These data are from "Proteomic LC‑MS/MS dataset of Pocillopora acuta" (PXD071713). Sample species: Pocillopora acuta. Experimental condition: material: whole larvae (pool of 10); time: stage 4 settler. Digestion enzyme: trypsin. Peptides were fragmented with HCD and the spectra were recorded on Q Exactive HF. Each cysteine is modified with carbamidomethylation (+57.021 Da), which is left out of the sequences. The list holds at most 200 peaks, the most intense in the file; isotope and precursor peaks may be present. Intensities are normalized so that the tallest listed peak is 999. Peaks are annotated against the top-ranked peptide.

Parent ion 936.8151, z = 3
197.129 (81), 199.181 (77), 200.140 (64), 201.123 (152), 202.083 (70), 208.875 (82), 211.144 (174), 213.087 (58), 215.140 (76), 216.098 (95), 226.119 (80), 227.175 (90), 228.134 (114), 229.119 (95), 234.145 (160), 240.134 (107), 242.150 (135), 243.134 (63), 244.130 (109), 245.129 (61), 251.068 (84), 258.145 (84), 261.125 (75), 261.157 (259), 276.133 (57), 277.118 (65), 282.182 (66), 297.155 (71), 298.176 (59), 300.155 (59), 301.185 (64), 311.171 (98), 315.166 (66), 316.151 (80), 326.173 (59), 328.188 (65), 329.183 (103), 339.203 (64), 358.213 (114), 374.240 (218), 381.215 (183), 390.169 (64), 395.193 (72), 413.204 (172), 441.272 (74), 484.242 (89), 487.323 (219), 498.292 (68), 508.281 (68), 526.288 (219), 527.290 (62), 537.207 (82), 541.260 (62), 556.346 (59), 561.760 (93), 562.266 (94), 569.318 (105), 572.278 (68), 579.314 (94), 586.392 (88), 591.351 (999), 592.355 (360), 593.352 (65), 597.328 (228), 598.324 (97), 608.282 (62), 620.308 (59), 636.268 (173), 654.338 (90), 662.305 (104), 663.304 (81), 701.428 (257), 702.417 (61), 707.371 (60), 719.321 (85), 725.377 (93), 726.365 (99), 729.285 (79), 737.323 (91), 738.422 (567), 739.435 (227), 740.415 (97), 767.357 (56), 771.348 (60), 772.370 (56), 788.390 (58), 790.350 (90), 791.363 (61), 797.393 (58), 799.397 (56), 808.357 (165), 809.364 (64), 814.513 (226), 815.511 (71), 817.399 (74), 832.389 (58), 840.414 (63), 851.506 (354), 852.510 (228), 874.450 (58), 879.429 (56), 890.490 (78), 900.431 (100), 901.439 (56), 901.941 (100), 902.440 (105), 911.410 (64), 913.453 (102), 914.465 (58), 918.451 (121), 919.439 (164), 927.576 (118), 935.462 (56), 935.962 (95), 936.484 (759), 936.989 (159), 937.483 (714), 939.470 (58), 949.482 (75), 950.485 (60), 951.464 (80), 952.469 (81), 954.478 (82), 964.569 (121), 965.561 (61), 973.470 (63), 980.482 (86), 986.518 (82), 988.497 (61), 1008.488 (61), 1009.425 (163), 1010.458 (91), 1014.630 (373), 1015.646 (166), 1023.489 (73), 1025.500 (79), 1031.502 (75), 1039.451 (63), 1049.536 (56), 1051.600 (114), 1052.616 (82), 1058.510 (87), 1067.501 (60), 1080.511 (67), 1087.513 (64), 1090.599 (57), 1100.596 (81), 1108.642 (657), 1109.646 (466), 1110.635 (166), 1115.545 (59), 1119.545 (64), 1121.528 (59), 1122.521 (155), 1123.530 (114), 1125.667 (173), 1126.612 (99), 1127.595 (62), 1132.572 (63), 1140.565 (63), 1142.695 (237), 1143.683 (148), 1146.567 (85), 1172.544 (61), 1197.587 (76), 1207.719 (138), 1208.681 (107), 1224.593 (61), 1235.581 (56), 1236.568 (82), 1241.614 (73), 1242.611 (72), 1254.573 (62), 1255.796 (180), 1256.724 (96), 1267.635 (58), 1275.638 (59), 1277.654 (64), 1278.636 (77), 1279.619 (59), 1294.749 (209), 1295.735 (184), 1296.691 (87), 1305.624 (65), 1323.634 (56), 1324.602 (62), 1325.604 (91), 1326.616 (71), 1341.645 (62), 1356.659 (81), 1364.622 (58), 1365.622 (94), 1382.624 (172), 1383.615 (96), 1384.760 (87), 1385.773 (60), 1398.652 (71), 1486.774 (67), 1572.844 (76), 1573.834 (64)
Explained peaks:
  261.16 y2 +NK
  374.24 y3 +L
  487.32 y4 +L
  586.39 y5 +V
  701.43 y6 +D
  814.51 y7 +I
  927.58 y8 +L
  1014.63 y9 +S
  1142.70 y10 +Q
  261.13 b2 +LM[Oxidation]
  390.17 b3 +E
  537.21 b4 +M[Oxidation]
  636.27 b5 +V
  737.32 b6 +T
  808.36 b7 +A
  1009.43 b9 +SN
  1122.52 b10 +L
  1236.57 b11 +N
  244.13 y2-NH3
  1125.67 y10-NH3
  197.13 b2-CH4SO
  326.17 b3-CH4SO
  572.28 b5-CH4SO
  719.32 b6-H2O
  790.35 b7-H2O
  608.28 a5
  297.16 internal-SNL-H2O
  311.17 internal-IQS-H2O
  315.17 internal-SNL
  328.19 internal-IDV
  329.18 internal-IQS
  441.27 internal-LIDV
  809.36 b7 M+1
  815.51 y7 M+1
  1123.53 b10 M+1
Candidates, best first: {"LM[Oxidation]EM[Oxidation]VTASNLNSTEIQSLIDVLLNK": 0.99}
PTMs: oxidation on M2 and oxidation on M4
Formula: C119H206N30O43S2
Theoretical neutral mass: 2807.4296 Da
Error: -2.2 ppm
Intensity explained: 19%
Cleavages seen: 18 of 24
Residues the ladder does not order: L1-M2, S8-N9, S12-I15, N24-K25